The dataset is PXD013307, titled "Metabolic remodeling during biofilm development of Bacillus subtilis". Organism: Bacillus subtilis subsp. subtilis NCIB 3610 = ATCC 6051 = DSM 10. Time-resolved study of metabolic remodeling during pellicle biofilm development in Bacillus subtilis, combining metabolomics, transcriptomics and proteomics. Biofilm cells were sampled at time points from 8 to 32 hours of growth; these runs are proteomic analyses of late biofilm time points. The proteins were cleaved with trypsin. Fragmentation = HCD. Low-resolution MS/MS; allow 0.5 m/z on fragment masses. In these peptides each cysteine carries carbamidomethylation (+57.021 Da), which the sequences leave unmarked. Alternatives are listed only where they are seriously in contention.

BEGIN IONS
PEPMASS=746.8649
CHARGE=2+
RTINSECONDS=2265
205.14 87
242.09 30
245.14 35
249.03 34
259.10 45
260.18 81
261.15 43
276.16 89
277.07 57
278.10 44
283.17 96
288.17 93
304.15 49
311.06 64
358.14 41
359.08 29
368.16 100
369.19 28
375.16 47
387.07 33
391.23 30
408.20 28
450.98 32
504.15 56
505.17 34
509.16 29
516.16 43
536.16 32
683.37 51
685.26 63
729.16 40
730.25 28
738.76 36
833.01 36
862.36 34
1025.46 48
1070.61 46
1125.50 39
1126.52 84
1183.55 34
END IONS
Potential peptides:
1) M[+15.9949]ENASILIVDDEK (prob. 90%)
PTMs: oxidation on M1 | Elemental formula: C62H105N15O25S | Share of listed intensity explained: 8% | Cleavages seen: 1 of 12 | Protein's organism: Bacillus subtilis
Peak identities: 249.03 (a2); 276.16 (y2); 391.23 (y3 or b3)